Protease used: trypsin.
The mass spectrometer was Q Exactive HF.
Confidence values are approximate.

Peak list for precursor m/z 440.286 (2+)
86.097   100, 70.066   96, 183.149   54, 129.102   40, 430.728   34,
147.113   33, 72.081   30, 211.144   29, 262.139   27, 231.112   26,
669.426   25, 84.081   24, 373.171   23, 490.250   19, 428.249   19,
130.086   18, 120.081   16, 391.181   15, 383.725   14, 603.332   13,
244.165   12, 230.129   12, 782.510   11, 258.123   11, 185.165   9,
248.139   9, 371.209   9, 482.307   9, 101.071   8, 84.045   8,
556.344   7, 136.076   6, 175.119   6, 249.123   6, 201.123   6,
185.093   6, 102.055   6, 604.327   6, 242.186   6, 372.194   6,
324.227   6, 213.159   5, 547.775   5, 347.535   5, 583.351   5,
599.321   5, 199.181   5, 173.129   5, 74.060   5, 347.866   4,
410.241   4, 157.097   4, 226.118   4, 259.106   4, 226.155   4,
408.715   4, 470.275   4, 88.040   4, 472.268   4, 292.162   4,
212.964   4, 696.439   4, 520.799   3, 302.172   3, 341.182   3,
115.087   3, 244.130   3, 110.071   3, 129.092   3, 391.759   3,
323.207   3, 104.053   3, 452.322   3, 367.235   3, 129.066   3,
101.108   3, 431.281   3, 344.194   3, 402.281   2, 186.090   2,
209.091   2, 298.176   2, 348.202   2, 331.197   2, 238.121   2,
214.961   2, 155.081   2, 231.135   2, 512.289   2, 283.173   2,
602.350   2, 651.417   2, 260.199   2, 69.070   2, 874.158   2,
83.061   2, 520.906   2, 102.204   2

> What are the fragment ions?
y1 +K = 147.113, y2 +P = 244.165, y3 +S = 331.197, y4 +P = 428.249, y5 +K = 556.344, y6 +L = 669.426, y7 +L = 782.510, y7++ = 391.759, b2 +PL = 211.144, b3 +L = 324.227, b4 +K = 452.322, b7++ +PSP = 367.235, y1-H2O = 129.102, y1-NH3 = 130.086, y2-H2O = 226.155, y4-H2O = 410.241, y6-H2O = 651.417, a2 = 183.149, precursor-H2O++ = 431.281, PS-CO internal = 157.097, PS internal = 185.093, LK internal = 242.186, P immonium = 70.066, K-NH3 immonium = 84.081, L/I immonium = 86.097, K immonium = 101.108

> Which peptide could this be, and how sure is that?
PLLKPSPK
ID confidence: 0.99
Other contenders: none close

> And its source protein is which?
Isoleucine--tRNA ligase, mitochondrial (IARS2, G3MWG4), residues 274 to 281.